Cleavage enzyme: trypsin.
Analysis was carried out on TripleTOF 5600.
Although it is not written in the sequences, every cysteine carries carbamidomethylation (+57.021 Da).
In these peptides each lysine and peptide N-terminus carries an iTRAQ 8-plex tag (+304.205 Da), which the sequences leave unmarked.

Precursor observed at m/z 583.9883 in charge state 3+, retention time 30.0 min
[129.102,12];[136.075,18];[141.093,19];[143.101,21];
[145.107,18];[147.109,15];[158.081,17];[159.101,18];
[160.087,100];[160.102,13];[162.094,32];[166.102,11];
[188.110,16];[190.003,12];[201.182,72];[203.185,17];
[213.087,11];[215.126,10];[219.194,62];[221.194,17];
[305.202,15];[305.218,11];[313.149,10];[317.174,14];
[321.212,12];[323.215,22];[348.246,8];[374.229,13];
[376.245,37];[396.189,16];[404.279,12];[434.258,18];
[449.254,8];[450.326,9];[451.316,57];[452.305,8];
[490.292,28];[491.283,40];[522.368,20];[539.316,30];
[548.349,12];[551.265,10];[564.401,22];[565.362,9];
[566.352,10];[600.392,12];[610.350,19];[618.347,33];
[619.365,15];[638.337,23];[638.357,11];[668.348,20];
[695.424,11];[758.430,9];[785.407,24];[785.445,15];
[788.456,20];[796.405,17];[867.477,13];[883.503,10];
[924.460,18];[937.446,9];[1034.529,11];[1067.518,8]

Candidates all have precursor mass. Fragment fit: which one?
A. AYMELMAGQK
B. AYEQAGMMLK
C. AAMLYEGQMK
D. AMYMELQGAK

AYEQAGMMLK, candidate B. b and y ions that find a matching peak: 3 for A, 8 for B, 2 for C and 2 for D.

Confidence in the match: 0.99
Annotation: 451.316 -> y1, 564.401 -> y2, 695.424 -> y3, 883.503 -> y5, 376.245 -> b1, 539.316 -> b2, 668.348 -> b3, 796.405 -> b4, 924.460 -> b6, 348.246 -> a1, 136.075 -> Imm-Y